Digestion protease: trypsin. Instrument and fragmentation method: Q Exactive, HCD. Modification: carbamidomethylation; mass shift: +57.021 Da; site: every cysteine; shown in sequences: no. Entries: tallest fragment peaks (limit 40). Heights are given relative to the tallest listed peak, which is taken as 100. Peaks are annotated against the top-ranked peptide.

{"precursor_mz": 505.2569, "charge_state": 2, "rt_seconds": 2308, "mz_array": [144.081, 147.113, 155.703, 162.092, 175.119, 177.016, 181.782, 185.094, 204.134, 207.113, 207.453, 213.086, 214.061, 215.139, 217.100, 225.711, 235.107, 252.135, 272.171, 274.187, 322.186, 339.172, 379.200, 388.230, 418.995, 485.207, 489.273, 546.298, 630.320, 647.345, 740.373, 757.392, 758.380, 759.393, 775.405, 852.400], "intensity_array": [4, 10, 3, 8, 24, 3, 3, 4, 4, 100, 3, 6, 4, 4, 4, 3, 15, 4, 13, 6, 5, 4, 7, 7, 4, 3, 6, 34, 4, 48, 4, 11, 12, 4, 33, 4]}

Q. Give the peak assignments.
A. 175.119 is y1 +R | 274.187 is y2 +V | 388.230 is y3 +N | 489.273 is y4 +T | 546.298 is y5 +G | 647.345 is y6 +T | 775.405 is y7 +Q | 235.107 is b2 +SF | 630.320 is y6-NH3 | 757.392 is y7-H2O | 758.380 is y7-NH3 | 379.200 is y7-H2O^2 | 207.113 is a2

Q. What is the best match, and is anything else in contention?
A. SFQTGTNVR, 99%